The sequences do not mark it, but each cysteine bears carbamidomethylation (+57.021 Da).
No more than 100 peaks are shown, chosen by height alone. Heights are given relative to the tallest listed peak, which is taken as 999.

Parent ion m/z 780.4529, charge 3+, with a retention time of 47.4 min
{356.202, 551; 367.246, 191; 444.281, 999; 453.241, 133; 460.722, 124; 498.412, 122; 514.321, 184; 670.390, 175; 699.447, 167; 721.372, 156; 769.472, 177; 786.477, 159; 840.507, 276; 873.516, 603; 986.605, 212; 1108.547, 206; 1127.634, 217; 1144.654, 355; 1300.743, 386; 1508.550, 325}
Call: AAAAAAPVAVFVGVASISSAALPLSK
P(correct): 90%
Not ruled out: none
Modified residues: none | Chemical formula: C107H179N27O31 | Theoretical neutral mass: 2338.3260 Da | Precursor mass error: +4.6 ppm | Share of listed intensity explained: 64% | Precursor neutral mass: 2338.337 Da | Peptide ends: one end was not made by the enzyme
Fragment matches: b(5) = 356.202; y(4) = 444.281; y(7) = 699.447; y(8) = 786.477; y(9) = 873.516; y(10) = 986.605; y(12)-NH3 = 1127.634; y(12) = 1144.654; y(14) = 1300.743

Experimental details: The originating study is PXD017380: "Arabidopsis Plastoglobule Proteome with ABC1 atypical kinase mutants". Source species: Arabidopsis thaliana. Sample details: strain: Col-0; time: 2.5 weeks growth; medium: soil, 16 hour photoperiod. Protease used: trypsin. MS used: Q Exactive.